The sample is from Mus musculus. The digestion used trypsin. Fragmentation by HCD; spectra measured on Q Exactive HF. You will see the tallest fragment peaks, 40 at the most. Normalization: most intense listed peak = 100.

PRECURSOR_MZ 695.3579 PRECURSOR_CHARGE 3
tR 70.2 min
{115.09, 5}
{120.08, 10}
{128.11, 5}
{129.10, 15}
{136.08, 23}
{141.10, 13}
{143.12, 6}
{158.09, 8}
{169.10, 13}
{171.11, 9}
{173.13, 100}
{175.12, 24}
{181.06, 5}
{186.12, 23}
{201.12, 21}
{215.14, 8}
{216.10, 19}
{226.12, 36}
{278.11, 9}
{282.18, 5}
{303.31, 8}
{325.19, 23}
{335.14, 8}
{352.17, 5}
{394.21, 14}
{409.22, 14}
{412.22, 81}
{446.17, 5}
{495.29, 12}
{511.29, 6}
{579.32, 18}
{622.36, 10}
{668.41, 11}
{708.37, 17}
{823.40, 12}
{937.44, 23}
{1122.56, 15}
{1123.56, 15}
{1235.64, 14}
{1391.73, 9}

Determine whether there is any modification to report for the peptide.
Yes, as follows: carbamidomethylation on K10.

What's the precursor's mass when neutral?
2083.052 Da [(m/z − 1.00728) × 3].

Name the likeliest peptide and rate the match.
SLSQNYGVLK[+57.0215]NDEGIAYR
Estimated probability: 90%

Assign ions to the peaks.
136.08 = imm(Y), 143.12 = int GI-CO, 158.09 = y1-NH3, 171.11 = int GI, 173.13 = a2, 175.12 = y1, 201.12 = b2, 216.10 = int SQ, 278.11 = int NY, 335.14 = int NYG, 409.22 = y3, 579.32 = y5, 708.37 = y6, 823.40 = y7, 937.44 = y8, 1122.56 = y9, 1123.56 = y9 13C, 1235.64 = y10, 1391.73 = y12